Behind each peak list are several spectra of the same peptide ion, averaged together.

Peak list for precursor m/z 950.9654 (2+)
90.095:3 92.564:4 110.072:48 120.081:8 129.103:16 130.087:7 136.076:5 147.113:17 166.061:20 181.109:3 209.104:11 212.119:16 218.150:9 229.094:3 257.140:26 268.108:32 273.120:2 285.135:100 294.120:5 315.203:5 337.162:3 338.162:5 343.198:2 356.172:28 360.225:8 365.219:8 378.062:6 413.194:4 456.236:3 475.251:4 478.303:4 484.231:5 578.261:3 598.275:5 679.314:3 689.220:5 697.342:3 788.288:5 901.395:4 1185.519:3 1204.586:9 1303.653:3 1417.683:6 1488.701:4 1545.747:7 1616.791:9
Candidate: FHAGANVGCGRDHTLFAK
Chance of being right: 99%
PTMs: none; Matched intensity: 69%; Bond coverage: 11 of 17; Organism: Escherichia coli
Interpreted peaks: [(285.135, "b2"), (110.072, "H immonium"), (356.172, "b3"), (257.140, "a2"), (147.113, "y1"), (129.103, "y1-H2O"), (209.104, "int. HA"), (218.150, "y2"), (1616.791, "y16"), (1204.586, "y11"), (120.081, "F immonium"), (365.219, "y3"), (130.087, "y1-NH3"), (598.275, "b6"), (338.162, "b3-H2O"), (484.231, "b5"), (413.194, "b4"), (478.303, "y4"), (1185.519, "b12"), (456.236, "a5"), (181.109, "int. HA-CO"), (337.162, "int. HAGA"), (697.342, "b7"), (1303.653, "y12")]

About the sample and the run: The specimen is from Escherichia coli. The spectra were recorded with HCD fragmentation.